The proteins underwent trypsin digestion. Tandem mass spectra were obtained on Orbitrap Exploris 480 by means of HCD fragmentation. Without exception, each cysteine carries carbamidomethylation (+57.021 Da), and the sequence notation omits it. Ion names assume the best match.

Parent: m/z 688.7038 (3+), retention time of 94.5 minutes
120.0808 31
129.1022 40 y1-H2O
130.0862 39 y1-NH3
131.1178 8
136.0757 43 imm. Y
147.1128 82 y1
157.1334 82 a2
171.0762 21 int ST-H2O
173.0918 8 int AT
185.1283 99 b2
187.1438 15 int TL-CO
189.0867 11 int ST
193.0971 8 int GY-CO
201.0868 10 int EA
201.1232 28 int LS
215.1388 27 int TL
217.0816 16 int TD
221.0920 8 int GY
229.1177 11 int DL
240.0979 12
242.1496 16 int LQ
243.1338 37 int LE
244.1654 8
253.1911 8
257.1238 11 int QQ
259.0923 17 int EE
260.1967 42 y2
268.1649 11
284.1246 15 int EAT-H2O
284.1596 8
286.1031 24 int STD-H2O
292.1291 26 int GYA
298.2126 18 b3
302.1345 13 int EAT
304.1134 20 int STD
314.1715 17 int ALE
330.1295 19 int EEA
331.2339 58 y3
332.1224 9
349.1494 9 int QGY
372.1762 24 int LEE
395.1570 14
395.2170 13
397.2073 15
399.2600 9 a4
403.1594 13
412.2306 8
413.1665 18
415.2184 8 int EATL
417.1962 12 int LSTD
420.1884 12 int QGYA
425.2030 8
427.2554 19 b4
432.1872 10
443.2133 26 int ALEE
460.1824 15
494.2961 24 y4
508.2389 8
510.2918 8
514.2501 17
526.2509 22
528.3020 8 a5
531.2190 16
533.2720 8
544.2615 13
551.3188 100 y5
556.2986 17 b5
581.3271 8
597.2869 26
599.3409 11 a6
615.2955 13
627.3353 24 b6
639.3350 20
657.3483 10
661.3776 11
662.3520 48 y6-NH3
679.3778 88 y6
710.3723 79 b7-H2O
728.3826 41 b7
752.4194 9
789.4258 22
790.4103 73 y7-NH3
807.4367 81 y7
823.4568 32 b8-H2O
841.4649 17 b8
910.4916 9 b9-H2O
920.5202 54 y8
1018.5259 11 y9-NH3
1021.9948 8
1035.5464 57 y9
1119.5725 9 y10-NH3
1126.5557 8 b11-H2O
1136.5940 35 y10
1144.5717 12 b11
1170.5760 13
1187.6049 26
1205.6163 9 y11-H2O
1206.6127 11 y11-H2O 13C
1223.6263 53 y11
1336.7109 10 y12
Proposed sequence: LALEEATLSTDLQQGYALK
Confidence: 0.90
Runners-up: n/a
Mods: none; Calculated mass: 2063.0787 Da; Explained intensity: 81%; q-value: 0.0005; Peptide ends: one end was not made by the enzyme